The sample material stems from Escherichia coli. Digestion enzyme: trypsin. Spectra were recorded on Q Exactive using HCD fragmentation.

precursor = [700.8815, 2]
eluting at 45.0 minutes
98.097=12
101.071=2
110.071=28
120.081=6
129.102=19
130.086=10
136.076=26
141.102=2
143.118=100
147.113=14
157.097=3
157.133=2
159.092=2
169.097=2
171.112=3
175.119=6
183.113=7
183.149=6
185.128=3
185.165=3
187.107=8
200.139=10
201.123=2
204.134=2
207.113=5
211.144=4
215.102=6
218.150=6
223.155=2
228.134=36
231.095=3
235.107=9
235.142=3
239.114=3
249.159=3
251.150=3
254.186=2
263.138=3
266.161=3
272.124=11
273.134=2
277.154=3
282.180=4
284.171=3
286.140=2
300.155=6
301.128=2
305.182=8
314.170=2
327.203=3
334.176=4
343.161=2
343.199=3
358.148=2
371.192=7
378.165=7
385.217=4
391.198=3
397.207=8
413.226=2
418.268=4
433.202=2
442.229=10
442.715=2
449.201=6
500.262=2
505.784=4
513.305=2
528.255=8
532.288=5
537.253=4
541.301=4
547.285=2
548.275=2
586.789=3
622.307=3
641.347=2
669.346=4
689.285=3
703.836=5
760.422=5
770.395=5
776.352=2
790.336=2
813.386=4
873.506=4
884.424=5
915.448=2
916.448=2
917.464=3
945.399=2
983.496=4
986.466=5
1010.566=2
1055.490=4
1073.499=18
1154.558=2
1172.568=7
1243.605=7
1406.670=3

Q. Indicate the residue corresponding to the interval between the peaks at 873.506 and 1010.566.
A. The residue mass of histidine (H) is 137.059, which matches the gap of 137.060.

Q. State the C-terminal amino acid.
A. Lysine, symbol K.

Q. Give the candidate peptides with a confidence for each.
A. (cam)-IGYHLGDAVLSAK
Confidence: probable, 90%

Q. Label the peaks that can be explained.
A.
- a1, 143.118
- b2, 228.134
- imm H, 110.071
- imm Y, 136.076
- y1-18, 129.102
- y1, 147.113
- a2, 200.139
- y1-17, 130.086
- b4, 528.255
- y3, 305.182
- y2, 218.150
- y8, 760.422
- b8, 884.424
- b9, 983.496
- b7, 813.386
- y9, 873.506
- y10^2+, 505.784
- y4, 418.268
- y7-18^2+, 343.199
- internal HL, 251.150
- b1, 171.112
- b3, 391.198
- internal YH, 301.128
- a4, 500.262
- internal GYH, 358.148
- y2-17, 201.123
- y10, 1010.566
- internal HL-28, 223.155
- internal YH-28, 273.134
- b5, 641.347
- internal GDAV, 343.161
- internal LGD, 286.140
- b8^2+, 442.715